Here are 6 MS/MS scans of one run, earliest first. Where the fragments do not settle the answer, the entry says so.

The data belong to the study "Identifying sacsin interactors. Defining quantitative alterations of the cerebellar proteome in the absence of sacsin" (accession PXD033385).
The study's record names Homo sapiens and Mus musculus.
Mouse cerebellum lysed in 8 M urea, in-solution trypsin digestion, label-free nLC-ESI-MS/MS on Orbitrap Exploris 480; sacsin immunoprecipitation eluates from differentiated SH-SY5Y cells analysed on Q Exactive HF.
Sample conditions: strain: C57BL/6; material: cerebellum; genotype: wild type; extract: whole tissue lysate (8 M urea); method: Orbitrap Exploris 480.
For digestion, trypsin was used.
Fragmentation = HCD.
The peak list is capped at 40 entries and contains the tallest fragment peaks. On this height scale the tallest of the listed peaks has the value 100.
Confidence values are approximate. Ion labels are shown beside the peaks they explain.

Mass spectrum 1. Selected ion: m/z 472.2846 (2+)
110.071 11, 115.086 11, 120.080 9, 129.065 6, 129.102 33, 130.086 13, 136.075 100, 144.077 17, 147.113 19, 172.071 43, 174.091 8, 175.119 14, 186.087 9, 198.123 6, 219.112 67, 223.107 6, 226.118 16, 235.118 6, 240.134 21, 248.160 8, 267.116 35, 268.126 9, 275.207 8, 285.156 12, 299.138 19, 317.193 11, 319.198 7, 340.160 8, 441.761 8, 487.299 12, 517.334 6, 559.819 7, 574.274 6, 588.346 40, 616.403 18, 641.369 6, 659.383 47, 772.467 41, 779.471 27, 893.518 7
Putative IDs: unassigned

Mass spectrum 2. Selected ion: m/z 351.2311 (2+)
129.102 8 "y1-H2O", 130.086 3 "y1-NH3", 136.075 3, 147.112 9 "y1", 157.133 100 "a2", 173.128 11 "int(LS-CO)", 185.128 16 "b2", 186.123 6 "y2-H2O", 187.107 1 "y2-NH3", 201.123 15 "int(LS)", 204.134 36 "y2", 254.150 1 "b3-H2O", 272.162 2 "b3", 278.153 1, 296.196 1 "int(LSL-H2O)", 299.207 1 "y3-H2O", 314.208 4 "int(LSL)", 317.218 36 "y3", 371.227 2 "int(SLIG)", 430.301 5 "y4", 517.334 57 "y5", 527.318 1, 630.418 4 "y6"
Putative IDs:
  ALSLIGK	about even, 45%
  AISILGK	about even, 45%
Mass alone cannot separate the I and L versions.

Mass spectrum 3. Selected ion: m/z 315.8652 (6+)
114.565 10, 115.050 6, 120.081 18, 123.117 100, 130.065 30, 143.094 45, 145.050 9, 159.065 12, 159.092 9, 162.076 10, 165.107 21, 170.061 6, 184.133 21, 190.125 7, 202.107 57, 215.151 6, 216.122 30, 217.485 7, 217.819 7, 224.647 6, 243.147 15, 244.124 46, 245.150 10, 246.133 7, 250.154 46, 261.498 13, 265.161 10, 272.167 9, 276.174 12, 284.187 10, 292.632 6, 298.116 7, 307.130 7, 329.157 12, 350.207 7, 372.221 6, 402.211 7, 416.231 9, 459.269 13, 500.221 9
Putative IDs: unassigned

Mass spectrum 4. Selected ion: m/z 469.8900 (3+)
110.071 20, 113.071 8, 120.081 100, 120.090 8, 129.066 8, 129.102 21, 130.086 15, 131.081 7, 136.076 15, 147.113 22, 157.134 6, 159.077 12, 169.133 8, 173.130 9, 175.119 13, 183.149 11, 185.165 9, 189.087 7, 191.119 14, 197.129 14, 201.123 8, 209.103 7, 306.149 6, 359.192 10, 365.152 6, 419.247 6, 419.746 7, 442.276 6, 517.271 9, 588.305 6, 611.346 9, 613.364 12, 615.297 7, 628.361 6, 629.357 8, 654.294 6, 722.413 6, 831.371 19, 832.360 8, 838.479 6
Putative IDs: unknown

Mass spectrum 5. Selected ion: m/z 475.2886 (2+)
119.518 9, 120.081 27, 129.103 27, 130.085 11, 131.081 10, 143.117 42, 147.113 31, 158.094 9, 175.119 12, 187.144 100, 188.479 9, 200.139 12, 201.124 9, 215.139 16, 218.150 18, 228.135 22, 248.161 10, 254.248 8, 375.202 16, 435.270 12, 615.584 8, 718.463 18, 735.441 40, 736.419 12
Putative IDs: unassigned

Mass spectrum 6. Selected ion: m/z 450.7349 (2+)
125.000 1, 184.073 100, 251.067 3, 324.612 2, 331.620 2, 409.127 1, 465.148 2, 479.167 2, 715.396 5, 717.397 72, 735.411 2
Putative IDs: none found